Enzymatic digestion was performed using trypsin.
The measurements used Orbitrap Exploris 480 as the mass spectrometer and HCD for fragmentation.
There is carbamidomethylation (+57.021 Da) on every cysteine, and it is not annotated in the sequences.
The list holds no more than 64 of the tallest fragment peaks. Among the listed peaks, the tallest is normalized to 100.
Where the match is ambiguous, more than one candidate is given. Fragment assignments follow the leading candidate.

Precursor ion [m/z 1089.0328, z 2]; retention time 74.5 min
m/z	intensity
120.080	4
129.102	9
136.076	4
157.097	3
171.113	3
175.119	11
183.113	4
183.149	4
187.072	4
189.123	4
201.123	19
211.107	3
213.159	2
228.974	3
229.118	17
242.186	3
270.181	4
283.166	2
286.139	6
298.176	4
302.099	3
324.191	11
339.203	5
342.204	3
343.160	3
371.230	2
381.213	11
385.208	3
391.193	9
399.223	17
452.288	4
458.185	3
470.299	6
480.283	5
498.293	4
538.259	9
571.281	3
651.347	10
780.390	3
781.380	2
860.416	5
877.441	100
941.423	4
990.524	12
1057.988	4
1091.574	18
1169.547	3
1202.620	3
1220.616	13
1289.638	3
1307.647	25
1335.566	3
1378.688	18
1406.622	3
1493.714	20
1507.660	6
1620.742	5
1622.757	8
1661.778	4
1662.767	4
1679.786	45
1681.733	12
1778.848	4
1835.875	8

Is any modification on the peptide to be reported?
Yes, it carries deamidation on Q19.

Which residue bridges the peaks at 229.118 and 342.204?
Delta = 113.086; match: leucine or isoleucine (L/I) (residue mass 113.084).

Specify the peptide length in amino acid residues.
Residues: 20.

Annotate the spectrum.
120.080  imm(F)
129.102  int GV-CO
157.097  int GV
171.113  int LG
175.119  y1
187.072  int GE
201.123  a2
211.107  b2-H2O
213.159  int VL
229.118  b2
270.181  int VLG
286.139  int VGE
302.099  int GED
324.191  b3-H2O
342.204  b3
343.160  int GVGE
371.230  a4
381.213  b4-H2O
391.193  y3
399.223  b4
470.299  a5
480.283  b5-H2O
498.293  b5
538.259  y4
651.347  y5
780.390  y6
781.380  b8-H2O
860.416  y7-NH3
877.441  y7
990.524  y8
1091.574  y9
1220.616  y10
1289.638  y11-H2O
1307.647  y11
1378.688  y12
1493.714  y13
1622.757  y14
1661.778  y15-H2O
1662.767  y15-NH3
1679.786  y15
1778.848  y16
1835.875  y17

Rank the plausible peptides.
{"EVLGVGEDASETIPELFSQ[Deamidated]R": 0.98}

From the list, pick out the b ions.
b2, b3, b4 and b5.

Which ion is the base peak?
The signal at m/z 877.441 is annotated y7: the last 7 residues (PELFSQR), charge 1+.